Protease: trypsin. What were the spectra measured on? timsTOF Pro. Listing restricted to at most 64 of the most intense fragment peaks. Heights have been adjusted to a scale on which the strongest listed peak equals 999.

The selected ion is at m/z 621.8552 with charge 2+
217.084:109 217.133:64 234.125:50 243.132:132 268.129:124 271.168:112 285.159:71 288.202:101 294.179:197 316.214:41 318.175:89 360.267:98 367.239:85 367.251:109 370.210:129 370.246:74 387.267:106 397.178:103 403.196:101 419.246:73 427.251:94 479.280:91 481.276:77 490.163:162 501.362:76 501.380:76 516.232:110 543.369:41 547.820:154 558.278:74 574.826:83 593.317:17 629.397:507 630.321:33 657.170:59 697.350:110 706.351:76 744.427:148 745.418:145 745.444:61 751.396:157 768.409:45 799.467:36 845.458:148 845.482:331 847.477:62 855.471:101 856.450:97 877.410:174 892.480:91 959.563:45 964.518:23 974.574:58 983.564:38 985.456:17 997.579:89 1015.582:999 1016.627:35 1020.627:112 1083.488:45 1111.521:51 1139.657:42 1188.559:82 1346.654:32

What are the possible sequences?
NLGLTDELVLR
Confidence in the match: 0.99

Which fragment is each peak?
1015.582: y9, 629.397: y5, 845.482: y7, 744.427: y6, 268.129: b3-NH3, 387.267: y3, 288.202: y2, 856.450: b8, 997.579: y9-H2O, 481.276: b5-H2O, 370.246: y3-NH3, 285.159: b3